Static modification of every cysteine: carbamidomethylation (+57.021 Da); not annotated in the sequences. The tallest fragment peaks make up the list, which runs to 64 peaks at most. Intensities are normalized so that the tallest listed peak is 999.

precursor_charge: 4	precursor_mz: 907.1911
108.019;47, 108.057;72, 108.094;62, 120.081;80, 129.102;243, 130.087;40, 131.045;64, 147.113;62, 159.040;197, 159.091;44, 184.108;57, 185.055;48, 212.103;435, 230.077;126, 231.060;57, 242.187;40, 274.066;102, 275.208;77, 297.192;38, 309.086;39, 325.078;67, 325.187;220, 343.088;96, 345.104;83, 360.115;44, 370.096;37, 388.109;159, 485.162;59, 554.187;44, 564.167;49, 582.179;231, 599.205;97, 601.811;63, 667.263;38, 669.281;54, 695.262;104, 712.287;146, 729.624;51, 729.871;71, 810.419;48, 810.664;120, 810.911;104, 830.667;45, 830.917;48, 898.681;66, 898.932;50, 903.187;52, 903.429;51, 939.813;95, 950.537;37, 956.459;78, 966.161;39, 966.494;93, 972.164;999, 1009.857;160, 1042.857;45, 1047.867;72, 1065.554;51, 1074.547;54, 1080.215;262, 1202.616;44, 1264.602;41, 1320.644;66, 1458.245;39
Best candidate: (carb)-DDNPNLPPLVRPEVDVMCTAFHDNEATFLKK
ID confidence: very weak
Peak annotations: {"147.113": "y1", "275.208": "y2", "950.537": "y8", "1065.554": "y9", "1202.616": "y10", "601.811": "y10^2+", "956.459": "y16^2+", "939.813": "y24^3+", "972.164": "y25^3+", "1009.857": "y26^3+", "1047.867": "y27^3+", "1080.215": "y28^3+", "810.419": "y28^4+", "159.040": "b1", "274.066": "b2", "388.109": "b3", "485.162": "b4", "599.205": "b5", "712.287": "b6", "129.102": "y1-H2O", "130.087": "y1-NH3", "370.096": "b3-H2O", "582.179": "b5-NH3", "695.262": "b6-NH3", "131.045": "a1", "360.115": "a3", "184.108": "int. NP-CO", "212.103": "int. NP", "230.077": "int. DN", "242.187": "int. LK", "325.187": "int. PNL", "120.081": "imm. F", "810.664": "y28^4+ isotope", "810.911": "y28^4+ 2nd isotope"}

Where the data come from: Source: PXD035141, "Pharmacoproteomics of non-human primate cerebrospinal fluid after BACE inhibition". The sample was taken from Macaca mulatta. Experimental condition: material: cerebrospinal fluid. The protease used was trypsin. The fragmentation method was HCD, and the measurements were made on Q Exactive.